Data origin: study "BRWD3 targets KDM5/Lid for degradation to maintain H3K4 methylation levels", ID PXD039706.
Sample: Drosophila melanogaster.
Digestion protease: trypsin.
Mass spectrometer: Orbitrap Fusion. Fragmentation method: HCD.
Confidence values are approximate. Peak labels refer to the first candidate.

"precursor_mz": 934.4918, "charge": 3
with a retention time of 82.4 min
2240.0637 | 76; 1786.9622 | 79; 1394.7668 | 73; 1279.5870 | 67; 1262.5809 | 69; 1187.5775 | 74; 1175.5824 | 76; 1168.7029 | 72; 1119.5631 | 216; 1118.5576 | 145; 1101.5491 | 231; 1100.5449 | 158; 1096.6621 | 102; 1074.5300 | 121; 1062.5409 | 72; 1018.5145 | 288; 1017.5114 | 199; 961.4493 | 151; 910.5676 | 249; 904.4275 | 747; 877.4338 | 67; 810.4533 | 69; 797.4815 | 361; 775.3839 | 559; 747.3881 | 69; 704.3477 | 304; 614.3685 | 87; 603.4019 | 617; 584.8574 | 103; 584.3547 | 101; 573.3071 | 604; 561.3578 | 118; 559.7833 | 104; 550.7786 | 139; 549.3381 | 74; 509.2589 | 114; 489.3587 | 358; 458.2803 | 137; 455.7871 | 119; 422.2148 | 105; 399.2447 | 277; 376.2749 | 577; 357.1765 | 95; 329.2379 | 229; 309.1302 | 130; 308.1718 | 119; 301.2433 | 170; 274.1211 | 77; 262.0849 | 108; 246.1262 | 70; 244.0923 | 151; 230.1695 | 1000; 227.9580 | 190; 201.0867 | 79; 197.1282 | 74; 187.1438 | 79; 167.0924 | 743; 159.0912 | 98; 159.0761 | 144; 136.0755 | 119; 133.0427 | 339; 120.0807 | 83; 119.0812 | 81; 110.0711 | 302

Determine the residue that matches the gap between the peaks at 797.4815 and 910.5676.
Delta = 113.0861; match: leucine or isoleucine (L/I) (residue mass 113.0841).

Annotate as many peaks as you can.
immonium H: 110.0711
immonium C(cam): 133.0427
AS internal: 159.0761
AE internal: 201.0867
cleaved tag: 230.1695
NE internal: 244.0923
C[Carbamidomethyl]L-CO internal: 246.1262
TC[Carbamidomethyl] internal: 262.0849
C[Carbamidomethyl]L internal: 274.1211
a1: 301.2433
LH[Carbamidomethyl] internal: 308.1718
H[Carbamidomethyl]N internal: 309.1302
b1: 329.2379
LNE internal: 357.1765
y1: 376.2749
y4++: 399.2447
LH[Carbamidomethyl]N internal: 422.2148
y5++: 455.7871
b2: 458.2803
y2: 489.3587
b3: 573.3071
y8++: 584.3547
y8++ isotope: 584.8574
y3: 603.4019
b4: 704.3477
a5: 747.3881
b5: 775.3839
y4: 797.4815
b6: 904.4275
y5: 910.5676
b7: 1017.5114
y7: 1096.6621
b8-H2O: 1100.5449
b8: 1118.5576

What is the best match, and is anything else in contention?
[TMT6plex]-VEDMAELTC[Carbamidomethyl]LNEASVLH[Carbamidomethyl]NIK[TMT6plex] (0.90)